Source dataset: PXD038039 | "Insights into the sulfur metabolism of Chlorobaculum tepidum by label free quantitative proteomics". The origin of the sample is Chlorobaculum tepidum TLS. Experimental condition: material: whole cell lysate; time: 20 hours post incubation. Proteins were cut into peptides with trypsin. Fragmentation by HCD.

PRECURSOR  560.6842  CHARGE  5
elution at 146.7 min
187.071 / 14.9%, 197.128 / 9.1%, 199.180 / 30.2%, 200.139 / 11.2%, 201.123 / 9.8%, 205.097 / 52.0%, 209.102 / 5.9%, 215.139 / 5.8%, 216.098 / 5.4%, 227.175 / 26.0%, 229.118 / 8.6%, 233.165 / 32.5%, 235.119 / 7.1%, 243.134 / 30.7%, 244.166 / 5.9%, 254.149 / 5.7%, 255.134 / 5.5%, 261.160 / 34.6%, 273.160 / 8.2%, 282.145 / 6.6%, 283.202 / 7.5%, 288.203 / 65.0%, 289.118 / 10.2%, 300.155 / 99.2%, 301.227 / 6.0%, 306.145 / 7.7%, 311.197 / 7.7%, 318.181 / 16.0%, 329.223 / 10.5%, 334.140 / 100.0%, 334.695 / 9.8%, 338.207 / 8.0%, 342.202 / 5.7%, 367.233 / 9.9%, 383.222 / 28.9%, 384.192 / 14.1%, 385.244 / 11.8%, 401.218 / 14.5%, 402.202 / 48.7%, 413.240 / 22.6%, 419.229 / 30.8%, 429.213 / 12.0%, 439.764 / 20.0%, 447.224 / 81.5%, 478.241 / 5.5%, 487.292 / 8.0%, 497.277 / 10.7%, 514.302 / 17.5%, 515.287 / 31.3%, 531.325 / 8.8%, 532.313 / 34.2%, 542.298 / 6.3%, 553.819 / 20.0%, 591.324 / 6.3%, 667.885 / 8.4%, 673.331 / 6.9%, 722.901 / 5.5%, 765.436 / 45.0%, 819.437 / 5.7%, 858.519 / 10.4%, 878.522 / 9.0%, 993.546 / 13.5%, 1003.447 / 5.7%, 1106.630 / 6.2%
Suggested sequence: GFMTTVHAYTNDQNILDLPHKDLR
Estimated probability: 0.90
Modified residues: none | Theoretical neutral mass: 2798.3810 Da | Bond coverage: 8 of 23 | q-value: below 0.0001
Identified fragments: 205.097 = b2 | 288.203 = y2 | 334.695 = y5++ | 342.202 = int. ILD | 383.222 = y6++ | 439.764 = y7++ | 478.241 = int. PHKD | 497.277 = y8++ | 514.302 = y4-NH3 | 531.325 = y4 | 553.819 = y9++ | 591.324 = int. PHKDL | 722.901 = y12-NH3++ | 765.436 = y6 | 878.522 = y7 | 993.546 = y8 | 1106.630 = y9